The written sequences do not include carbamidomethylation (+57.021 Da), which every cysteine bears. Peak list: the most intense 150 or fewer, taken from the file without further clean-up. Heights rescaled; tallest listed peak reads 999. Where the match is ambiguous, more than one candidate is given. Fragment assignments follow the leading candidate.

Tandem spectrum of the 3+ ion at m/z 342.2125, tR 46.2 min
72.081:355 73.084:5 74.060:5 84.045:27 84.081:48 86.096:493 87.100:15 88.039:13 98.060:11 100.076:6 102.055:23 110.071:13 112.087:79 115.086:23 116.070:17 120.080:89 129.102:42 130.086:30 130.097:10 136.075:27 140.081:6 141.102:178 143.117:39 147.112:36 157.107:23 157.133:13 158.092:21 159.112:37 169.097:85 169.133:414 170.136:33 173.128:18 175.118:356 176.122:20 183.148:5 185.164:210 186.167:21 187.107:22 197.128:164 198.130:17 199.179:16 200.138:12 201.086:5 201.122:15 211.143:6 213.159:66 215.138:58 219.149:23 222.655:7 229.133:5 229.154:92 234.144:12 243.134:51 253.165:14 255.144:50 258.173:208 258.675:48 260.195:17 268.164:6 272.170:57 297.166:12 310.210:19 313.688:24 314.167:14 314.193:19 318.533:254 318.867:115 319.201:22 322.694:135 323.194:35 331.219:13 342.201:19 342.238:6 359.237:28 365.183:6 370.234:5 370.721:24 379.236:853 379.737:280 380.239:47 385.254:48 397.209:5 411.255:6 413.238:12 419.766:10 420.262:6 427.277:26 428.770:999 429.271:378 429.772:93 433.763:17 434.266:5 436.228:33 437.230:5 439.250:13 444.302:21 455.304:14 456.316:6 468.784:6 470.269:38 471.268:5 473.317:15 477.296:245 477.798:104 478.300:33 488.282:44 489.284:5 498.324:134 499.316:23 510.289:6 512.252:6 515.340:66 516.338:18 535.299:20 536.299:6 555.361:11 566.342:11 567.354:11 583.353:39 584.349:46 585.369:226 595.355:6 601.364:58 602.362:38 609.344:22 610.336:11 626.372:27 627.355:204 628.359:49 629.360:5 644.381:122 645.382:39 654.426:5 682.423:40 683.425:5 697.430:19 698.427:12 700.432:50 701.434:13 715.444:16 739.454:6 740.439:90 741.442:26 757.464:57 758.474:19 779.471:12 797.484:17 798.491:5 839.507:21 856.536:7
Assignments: {"72.081": "imm V", "73.084": "imm V iso1", "84.045": "imm E-18", "86.096": "imm L/I", "87.100": "imm L/I iso1", "102.055": "imm E", "112.087": "imm R-17", "141.102": "a2", "157.107": "y1-18", "158.092": "y1-17", "169.097": "b2", "169.133": "internal PV-28", "170.136": "internal PV-28 iso1", "175.118": "y1", "176.122": "y1 iso1", "185.164": "internal VI-28", "186.167": "internal VI-28 iso1", "197.128": "internal PV", "198.130": "internal PV iso1", "201.086": "internal EA", "213.159": "internal VI", "215.138": "internal IE-28", "222.655": "y3^2", "243.134": "internal IE", "258.173": "y4^2", "258.675": "y4^2 iso1", "268.164": "b3", "310.210": "internal PVI", "313.688": "y5-18^2", "314.167": "internal IEA", "314.193": "y2-17", "318.533": "y8^3", "318.867": "y8^3 iso1", "319.201": "y8^3 iso2", "322.694": "y5^2", "323.194": "y5^2 iso1", "331.219": "y2", "342.201": "internal VIE", "370.234": "y6-18^2", "370.721": "y6-17^2", "379.236": "y6^2", "379.737": "y6^2 iso1", "380.239": "y6^2 iso2", "413.238": "internal VIEA", "419.766": "y7-18^2", "427.277": "y3-17", "428.770": "y7^2", "429.271": "y7^2 iso1", "429.772": "y7^2 iso2", "439.250": "internal PVIE", "444.302": "y3", "468.784": "y8-17^2", "470.269": "internal EALR", "471.268": "internal EALR iso1", "477.296": "y8^2", "477.798": "y8^2 iso1", "478.300": "y8^2 iso2", "510.289": "b5", "515.340": "y4", "626.372": "y5-18", "627.355": "y5-17", "628.359": "y5-17 iso1", "629.360": "y5-17 iso2", "644.381": "y5", "645.382": "y5 iso1", "739.454": "y6-18", "740.439": "y6-17", "741.442": "y6-17 iso1", "757.464": "y6", "758.474": "y6 iso1", "839.507": "y7-17", "856.536": "y7"}
Likeliest peptide: APVIEALRR [0.99]
Elemental formula: C45H81N15O12
Explained intensity: 79%
Bond coverage: 8 of 8
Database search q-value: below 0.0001
From protein: RP-L10e (MEDL_14295, A0A8S3QUV2)
Position in protein: 146-154
Organism: Mytilus edulis
Measured neutral mass: 1023.616 Da
Residues whose order the peaks leave open: none

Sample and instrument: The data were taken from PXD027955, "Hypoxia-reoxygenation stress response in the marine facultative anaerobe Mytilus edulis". The origin of the sample is Mytilus edulis. Recorded for this sample: material: digestive gland mitochondria; extract: phosphoprotein enrichment; treatment: hypoxia-reoxygenation (10 min anoxia, 15 min reoxygenation). The proteins had been digested by trypsin. The measurements were made on Q Exactive.